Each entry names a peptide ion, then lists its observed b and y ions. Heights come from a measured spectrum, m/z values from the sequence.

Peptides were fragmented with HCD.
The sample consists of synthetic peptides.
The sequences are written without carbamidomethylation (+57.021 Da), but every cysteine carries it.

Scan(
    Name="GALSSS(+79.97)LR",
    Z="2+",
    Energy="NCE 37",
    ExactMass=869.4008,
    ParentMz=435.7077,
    ions=[(742.349,30,"y6"),(629.265,360,"y5"),(542.233,50,"y4"),(455.201,60,"y3"),(329.182,30,"b4"),(288.203,649,"y2"),(242.150,320,"b3"),(175.119,999,"y1"),(129.066,440,"b2")]
)

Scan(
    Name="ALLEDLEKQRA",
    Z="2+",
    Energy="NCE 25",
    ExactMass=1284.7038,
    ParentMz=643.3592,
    ions=[(988.506,400,"y8"),(859.463,200,"y7"),(607.841,400,"y10^2"),(551.299,999,"y9^2"),(185.128,200,"b2")]
)

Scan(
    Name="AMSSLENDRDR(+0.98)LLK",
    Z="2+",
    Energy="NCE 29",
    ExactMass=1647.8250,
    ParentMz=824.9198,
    ions=[(1502.727,330,"b13"),(1389.643,320,"b12"),(1276.559,160,"b11"),(1159.607,150,"y9"),(1119.474,579,"b10"),(723.881,320,"y12^2"),(695.325,110,"b12^2"),(638.783,100,"b11^2"),(530.366,140,"y4"),(373.281,999,"y3"),(290.117,140,"b3"),(260.197,769,"y2"),(203.085,380,"b2"),(147.113,739,"y1")]
)

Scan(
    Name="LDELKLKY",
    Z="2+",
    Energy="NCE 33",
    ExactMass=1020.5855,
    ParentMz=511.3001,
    ions=[(908.509,989,"y7"),(840.519,70,"b7"),(793.482,559,"y6"),(712.424,320,"b6"),(664.439,360,"y5"),(599.340,589,"b5"),(551.355,470,"y4"),(471.245,170,"b4"),(454.758,410,"y7^2"),(423.260,250,"y3"),(397.245,60,"y6^2"),(358.161,839,"b3"),(332.723,50,"y5^2"),(310.176,440,"y2"),(229.118,899,"b2"),(182.081,999,"y1")]
)

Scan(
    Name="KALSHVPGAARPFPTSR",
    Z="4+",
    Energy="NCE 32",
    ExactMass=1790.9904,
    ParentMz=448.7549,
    ions=[(704.373,60,"y6"),(636.383,30,"b6"),(628.349,30,"y12^2"),(578.815,999,"y11^2"),(537.314,220,"b5"),(530.288,310,"y10^2"),(501.778,40,"y9^2"),(466.259,10,"y8^2"),(460.251,20,"y4"),(400.255,10,"b4"),(386.212,200,"y11^3"),(269.161,90,"b5^2"),(175.119,30,"y1")]
)

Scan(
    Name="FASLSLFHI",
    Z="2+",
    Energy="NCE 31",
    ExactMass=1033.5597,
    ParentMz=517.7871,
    ions=[(816.461,999,"y7"),(729.429,250,"y6"),(616.345,549,"y5"),(529.313,100,"y4"),(416.229,230,"y3"),(306.145,220,"b3"),(269.161,599,"y2"),(219.113,500,"b2"),(132.102,70,"y1")]
)

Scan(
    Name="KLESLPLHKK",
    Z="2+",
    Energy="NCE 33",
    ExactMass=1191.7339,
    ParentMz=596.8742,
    ions=[(1064.646,780,"y9"),(1046.636,109,"b9"),(951.562,952,"y8"),(918.541,421,"b8"),(822.520,390,"y7"),(781.482,125,"b7"),(735.488,156,"y6"),(622.404,999,"y5"),(571.345,172,"b5"),(532.827,109,"y9^2"),(525.351,62,"y4"),(523.821,359,"b9^2"),(459.774,47,"b8^2"),(412.267,281,"y3"),(371.229,156,"b3"),(275.208,296,"y2"),(242.186,203,"b2"),(147.113,203,"y1")]
)

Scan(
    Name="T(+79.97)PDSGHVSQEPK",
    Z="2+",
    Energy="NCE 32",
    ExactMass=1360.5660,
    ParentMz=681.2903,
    ions=[(1180.559,170,"y11"),(1118.415,40,"b10"),(1083.506,140,"y10"),(968.480,739,"y9"),(881.448,160,"y8"),(824.426,120,"y7"),(774.282,10,"b7"),(687.367,220,"y6"),(590.783,969,"y11^2"),(588.299,370,"y5"),(542.257,200,"y10^2"),(501.267,40,"y4"),(484.743,460,"y9^2"),(441.227,30,"y8^2"),(412.717,70,"y7^2"),(373.208,50,"y3"),(279.074,20,"b2"),(244.166,999,"y2"),(147.113,50,"y1")]
)

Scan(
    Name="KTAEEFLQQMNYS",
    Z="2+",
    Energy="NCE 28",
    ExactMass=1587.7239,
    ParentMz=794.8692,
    ions=[(1320.625,280,"b11"),(1206.582,420,"b10"),(1075.542,679,"b9"),(947.483,869,"b8"),(819.425,939,"b7"),(742.348,999,"b12^2"),(706.341,549,"b6"),(660.816,150,"b11^2"),(642.255,110,"y5"),(603.795,150,"b10^2"),(559.272,380,"b5"),(538.275,400,"b9^2"),(474.245,100,"b8^2"),(430.230,160,"b4"),(383.156,120,"y3"),(301.187,100,"b3"),(269.113,599,"y2")]
)